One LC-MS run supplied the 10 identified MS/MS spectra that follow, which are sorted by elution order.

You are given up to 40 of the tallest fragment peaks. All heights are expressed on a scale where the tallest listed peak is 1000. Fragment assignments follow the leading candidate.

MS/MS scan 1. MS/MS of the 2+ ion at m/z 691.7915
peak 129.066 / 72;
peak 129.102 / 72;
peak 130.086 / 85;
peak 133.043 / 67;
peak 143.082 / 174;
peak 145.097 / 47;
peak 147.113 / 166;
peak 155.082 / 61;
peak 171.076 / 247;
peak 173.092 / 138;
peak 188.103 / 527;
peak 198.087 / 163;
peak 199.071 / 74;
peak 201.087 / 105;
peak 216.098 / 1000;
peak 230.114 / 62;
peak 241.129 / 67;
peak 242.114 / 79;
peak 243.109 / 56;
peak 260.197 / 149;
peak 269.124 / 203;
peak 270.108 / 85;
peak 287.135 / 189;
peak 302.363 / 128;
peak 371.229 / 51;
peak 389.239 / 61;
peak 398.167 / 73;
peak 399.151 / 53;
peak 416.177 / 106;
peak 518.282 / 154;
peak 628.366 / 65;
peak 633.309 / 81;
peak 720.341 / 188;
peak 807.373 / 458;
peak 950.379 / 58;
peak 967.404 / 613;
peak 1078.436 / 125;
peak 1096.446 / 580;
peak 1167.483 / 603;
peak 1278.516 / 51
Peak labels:
- y1, 147.113
- y2, 260.197
- y3, 389.239
- y4, 518.282
- y5, 633.309
- y6, 720.341
- y7, 807.373
- y8, 967.404
- y9, 1096.446
- y10, 1167.483
- b2, 216.098
- b3, 287.135
- b4, 416.177
- y1-H2O, 129.102
- y1-NH3, 130.086
- y3-H2O, 371.229
- y8-NH3, 950.379
- y9-H2O, 1078.436
- b2-H2O, 198.087
- b2-NH3, 199.071
- b3-H2O, 269.124
- b3-NH3, 270.108
- b4-H2O, 398.167
- b4-NH3, 399.151
- a2, 188.103
- TA-CO internal, 145.097
- TA-H2O internal, 155.082
- TA internal, 173.092
- AE internal, 201.087
- imm(C(cam)), 133.043
Candidates:
* NTAEC[+57.0215]SSDEEIK	0.99
Mods: carbamidomethylation on C5
Explained intensity: 86%

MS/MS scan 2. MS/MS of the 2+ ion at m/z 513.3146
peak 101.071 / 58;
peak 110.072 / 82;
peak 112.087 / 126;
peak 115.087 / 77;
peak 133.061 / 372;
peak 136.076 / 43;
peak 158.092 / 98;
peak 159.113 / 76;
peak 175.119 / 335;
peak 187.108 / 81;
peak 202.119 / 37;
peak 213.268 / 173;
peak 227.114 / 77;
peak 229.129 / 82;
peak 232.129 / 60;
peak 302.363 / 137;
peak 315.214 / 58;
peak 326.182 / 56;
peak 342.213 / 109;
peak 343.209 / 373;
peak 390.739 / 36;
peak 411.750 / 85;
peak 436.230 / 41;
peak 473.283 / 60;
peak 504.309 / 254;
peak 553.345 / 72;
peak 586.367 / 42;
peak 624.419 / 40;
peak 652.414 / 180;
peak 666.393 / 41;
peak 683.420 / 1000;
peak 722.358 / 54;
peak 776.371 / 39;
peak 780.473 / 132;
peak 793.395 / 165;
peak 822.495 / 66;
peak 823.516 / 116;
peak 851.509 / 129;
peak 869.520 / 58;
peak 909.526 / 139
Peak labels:
- y1, 175.119
- y4, 473.283
- y5, 586.367
- y6, 683.420
- y6^2, 342.213
- b2, 187.108
- b3, 343.209
- b5, 553.345
- b6, 652.414
- b7, 780.473
- b7^2, 390.739
- b8, 851.509
- y1-NH3, 158.092
- y2-NH3, 229.129
- y6-NH3, 666.393
- y7-NH3, 822.495
- y7-NH3^2, 411.750
- y8-NH3, 909.526
- b3-NH3, 326.182
- a2, 159.113
- a3, 315.214
- a6, 624.419
- a8, 823.516
- precursor-H2O^2, 504.309
- imm(Q), 101.071
- imm(R-NH3), 112.087
Candidates:
* VSRPIVQAR	0.99
Mods: none
Explained intensity: 73%

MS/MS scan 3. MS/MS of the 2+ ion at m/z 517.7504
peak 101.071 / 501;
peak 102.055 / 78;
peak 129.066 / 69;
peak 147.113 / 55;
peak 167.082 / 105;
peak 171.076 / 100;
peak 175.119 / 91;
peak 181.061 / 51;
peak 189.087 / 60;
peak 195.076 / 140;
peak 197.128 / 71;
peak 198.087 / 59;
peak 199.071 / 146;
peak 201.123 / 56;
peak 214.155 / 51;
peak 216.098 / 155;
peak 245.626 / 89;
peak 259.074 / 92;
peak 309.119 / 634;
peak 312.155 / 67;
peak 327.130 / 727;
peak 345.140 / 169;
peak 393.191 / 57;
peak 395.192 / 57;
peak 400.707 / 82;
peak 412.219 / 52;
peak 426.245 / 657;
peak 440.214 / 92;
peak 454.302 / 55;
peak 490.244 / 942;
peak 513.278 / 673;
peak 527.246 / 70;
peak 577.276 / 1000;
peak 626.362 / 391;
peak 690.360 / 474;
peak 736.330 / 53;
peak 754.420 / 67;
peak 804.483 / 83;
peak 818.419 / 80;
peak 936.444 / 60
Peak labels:
- y1, 175.119
- y3, 393.191
- y4, 490.244
- y4^2, 245.626
- y5, 577.276
- y6, 690.360
- y7, 818.419
- b3, 345.140
- y4-CH4SO, 426.245
- y5-CH4SO, 513.278
- y6-CH4SO, 626.362
- y7-CH4SO, 754.420
- y7-H2O^2, 400.707
- b2-H2O, 199.071
- b3-H2O, 327.130
- b4-H2O, 440.214
- b5-H2O, 527.246
- a1, 102.055
- a2, 189.087
- SQ-H2O internal, 198.087
- LS internal, 201.123
- SQ internal, 216.098
- imm(Q), 101.071
Candidates:
* ESQLSPAM[+15.9949]R	0.99
Mods: oxidation on M8
Explained intensity: 79%

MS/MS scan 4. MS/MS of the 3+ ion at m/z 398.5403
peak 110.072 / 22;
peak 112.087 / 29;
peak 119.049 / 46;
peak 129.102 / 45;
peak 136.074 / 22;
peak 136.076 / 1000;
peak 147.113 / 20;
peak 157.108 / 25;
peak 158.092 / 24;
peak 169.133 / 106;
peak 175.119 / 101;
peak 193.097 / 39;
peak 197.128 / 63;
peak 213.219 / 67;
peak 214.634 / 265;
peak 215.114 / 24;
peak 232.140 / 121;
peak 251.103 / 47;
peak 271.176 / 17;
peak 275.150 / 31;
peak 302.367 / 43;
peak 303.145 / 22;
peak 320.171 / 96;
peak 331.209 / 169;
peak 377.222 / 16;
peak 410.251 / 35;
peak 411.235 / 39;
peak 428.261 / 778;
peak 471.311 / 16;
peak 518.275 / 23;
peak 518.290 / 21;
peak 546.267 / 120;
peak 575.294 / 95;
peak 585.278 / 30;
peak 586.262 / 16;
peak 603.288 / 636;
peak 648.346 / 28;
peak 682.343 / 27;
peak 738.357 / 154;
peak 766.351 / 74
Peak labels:
- y1, 175.119
- y2, 232.140
- y3, 331.209
- y4, 428.261
- y4^2, 214.634
- y6, 648.346
- b2, 320.171
- b4, 546.267
- b5, 603.288
- b6, 766.351
- y1-H2O, 157.108
- y1-NH3, 158.092
- y2-NH3, 215.114
- y4-H2O, 410.251
- y4-NH3, 411.235
- b2-NH3, 303.145
- b5-H2O, 585.278
- b5-NH3, 586.262
- a4, 518.275
- a5, 575.294
- a6, 738.357
- PV-CO internal, 169.133
- PV internal, 197.128
- imm(R-NH3), 112.087
- imm(Y), 136.076
Candidates:
* RYPEGYPVGR	0.99
Mods: none
Explained intensity: 89%

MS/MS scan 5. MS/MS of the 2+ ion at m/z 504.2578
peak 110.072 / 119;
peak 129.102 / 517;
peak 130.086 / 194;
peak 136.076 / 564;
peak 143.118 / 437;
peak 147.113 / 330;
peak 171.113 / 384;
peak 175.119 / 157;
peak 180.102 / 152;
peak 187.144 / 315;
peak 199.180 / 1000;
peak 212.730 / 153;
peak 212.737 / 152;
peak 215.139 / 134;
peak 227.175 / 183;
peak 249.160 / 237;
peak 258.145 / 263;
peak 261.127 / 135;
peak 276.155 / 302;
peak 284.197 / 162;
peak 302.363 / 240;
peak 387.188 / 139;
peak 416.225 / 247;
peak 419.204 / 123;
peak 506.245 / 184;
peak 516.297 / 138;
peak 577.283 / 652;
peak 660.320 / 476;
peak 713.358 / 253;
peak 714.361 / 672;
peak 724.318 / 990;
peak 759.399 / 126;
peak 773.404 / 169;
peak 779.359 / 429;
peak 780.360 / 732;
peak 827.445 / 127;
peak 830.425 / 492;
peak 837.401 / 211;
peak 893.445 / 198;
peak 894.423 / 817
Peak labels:
- y1, 147.113
- y2, 276.155
- y4, 506.245
- y5, 577.283
- y6, 724.318
- y7, 837.401
- y7^2, 419.204
- y8, 894.423
- b2, 171.113
- b3, 284.197
- y1-H2O, 129.102
- y1-NH3, 130.086
- y2-H2O, 258.145
- y3-H2O, 387.188
- y6-CH4SO, 660.320
- y7-CH4SO, 773.404
- y8-CH4SO, 830.425
- a2, 143.118
- IM[+15.9949] internal, 261.127
Candidates:
* LGIM[+15.9949]ATEEK	0.99
Mods: oxidation on M4
Explained intensity: 52%

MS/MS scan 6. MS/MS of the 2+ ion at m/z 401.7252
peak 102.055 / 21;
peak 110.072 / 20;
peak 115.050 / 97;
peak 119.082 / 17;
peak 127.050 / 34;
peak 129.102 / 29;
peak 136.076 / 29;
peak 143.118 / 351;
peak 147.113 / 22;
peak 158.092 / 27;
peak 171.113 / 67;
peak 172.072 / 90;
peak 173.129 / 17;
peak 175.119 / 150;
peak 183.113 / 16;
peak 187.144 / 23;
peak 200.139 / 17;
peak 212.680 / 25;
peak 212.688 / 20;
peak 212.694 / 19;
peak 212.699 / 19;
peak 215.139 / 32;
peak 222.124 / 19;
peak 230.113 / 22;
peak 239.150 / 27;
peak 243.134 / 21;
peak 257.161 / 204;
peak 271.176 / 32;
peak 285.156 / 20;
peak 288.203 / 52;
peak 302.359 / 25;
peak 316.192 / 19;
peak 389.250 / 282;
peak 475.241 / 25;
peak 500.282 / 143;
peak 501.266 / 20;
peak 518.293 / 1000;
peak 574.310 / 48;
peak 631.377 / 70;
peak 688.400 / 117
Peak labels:
- y1, 175.119
- y2, 288.203
- y3, 389.250
- y4, 518.293
- y5, 631.377
- y5^2, 316.192
- y6, 688.400
- b2, 115.050
- b3, 172.072
- b4, 285.156
- y1-NH3, 158.092
- y2-NH3, 271.176
- y4-H2O, 500.282
- y4-NH3, 501.266
- a4, 257.161
- GI-CO internal, 143.118
- GI internal, 171.113
- TL-CO internal, 187.144
- TL internal, 215.139
- IE internal, 243.134
- imm(E), 102.055
Candidates:
* GGGIETLR	0.99
Mods: none
Explained intensity: 86%

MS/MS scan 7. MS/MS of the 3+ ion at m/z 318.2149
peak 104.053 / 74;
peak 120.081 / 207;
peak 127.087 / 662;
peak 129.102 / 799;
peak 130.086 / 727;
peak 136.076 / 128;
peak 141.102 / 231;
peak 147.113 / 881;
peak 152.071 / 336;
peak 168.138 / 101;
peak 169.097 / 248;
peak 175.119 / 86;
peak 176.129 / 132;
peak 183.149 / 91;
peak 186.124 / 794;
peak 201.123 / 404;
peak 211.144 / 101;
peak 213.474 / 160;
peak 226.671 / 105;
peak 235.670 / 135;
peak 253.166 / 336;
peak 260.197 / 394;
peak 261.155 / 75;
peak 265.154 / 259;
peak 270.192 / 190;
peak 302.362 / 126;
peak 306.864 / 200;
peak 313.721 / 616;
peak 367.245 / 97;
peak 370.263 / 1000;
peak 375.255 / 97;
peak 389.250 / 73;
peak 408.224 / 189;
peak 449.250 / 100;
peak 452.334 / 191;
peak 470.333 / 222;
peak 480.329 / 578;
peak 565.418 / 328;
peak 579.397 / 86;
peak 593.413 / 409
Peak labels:
- y1, 147.113
- y2, 260.197
- y4, 470.333
- y4^2, 235.670
- y5^2, 313.721
- y6^2, 370.263
- y1-H2O, 129.102
- y1-NH3, 130.086
- a2, 186.124
- IRP internal, 367.245
- IRPI internal, 480.329
Candidates:
* NVIRPILK	0.99
Mods: none
Explained intensity: 52%

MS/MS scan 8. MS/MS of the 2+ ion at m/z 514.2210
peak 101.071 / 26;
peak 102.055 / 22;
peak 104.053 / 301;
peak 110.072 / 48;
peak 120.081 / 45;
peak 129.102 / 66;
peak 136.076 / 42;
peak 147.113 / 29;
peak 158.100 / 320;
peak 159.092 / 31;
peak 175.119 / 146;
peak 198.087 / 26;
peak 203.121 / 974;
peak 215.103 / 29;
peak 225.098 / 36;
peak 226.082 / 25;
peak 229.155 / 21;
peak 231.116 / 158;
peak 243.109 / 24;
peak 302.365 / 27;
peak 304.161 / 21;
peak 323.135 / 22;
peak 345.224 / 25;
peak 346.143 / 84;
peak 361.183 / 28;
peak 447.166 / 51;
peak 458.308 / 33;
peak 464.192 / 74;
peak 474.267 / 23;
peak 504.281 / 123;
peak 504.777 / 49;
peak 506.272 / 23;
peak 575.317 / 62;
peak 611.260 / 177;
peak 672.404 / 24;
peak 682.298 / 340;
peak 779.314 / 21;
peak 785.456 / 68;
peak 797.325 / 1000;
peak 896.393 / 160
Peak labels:
- y1, 175.119
- y2, 304.161
- y3, 464.192
- y4, 611.260
- y5, 682.298
- y6, 797.325
- y7, 896.393
- b2, 231.116
- b3, 346.143
- y3-NH3, 447.166
- y6-H2O, 779.314
- a2, 203.121
- VD internal, 215.103
- imm(E), 102.055
- imm(M), 104.053
- imm(F), 120.081
Candidates:
* MVDAFC[+57.0215]ER	0.99
Mods: carbamidomethylation on C6
Explained intensity: 75%

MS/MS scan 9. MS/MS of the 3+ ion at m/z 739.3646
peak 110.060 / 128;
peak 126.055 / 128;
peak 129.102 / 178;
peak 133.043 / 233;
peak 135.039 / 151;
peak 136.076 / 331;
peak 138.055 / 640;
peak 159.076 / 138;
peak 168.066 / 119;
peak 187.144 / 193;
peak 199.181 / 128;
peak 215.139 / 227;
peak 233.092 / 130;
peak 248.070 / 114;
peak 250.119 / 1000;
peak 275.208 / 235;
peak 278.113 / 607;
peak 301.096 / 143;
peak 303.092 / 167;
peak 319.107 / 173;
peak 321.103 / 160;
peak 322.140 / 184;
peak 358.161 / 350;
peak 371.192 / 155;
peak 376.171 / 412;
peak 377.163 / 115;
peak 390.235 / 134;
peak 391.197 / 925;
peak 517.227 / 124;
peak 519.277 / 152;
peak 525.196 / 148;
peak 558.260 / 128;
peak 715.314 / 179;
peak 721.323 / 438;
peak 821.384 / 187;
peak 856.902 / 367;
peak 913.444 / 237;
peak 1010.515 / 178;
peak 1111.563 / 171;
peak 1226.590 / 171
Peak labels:
- y2, 275.208
- y3, 390.235
- y4, 519.277
- y9, 1010.515
- y10, 1111.563
- y11, 1226.590
- y15^2, 821.384
- y16^2, 856.902
- y17^2, 913.444
- b2, 278.113
- b3, 391.197
- y1-H2O, 129.102
- a2, 250.119
- GT internal, 159.076
- imm(Y), 136.076
Candidates:
* NYLIAGTEQDTGTSFVEDKK	0.99
Mods: none
Explained intensity: 50%

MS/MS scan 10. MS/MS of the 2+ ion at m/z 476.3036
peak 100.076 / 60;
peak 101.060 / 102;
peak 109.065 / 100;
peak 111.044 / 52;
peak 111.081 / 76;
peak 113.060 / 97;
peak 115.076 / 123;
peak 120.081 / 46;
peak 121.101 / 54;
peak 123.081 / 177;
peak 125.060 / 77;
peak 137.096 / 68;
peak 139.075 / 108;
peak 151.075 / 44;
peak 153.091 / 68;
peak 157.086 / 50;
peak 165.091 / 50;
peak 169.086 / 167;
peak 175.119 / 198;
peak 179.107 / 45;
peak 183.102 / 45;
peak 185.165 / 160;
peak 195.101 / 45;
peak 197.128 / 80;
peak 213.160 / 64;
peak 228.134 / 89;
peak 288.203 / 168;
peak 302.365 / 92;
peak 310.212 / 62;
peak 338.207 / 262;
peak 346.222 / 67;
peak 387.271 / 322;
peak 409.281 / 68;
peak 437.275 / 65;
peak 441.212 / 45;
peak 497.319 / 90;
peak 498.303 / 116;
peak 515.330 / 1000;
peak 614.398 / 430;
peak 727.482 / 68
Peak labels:
- y1, 175.119
- y2, 288.203
- y3, 387.271
- y4, 515.330
- y5, 614.398
- y6, 727.482
- b3, 338.207
- b4, 437.275
- y4-H2O, 497.319
- y4-NH3, 498.303
- a2, 197.128
- a3, 310.212
- a4, 409.281
- LV-CO internal, 185.165
- LV internal, 213.160
- VQ internal, 228.134
Candidates:
* [-17.0265]-QLLVQVLR	0.99
Mods: cyclisation to pyroglutamate on the N-terminus
Explained intensity: 64%

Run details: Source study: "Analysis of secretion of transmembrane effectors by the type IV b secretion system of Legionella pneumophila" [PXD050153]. Sample species: Legionella pneumophila. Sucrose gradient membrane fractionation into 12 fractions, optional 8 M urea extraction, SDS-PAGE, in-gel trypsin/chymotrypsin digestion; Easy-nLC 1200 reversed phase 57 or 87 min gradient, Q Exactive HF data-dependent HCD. Peptides were generated by digestion with trypsin. Fragmented by HCD.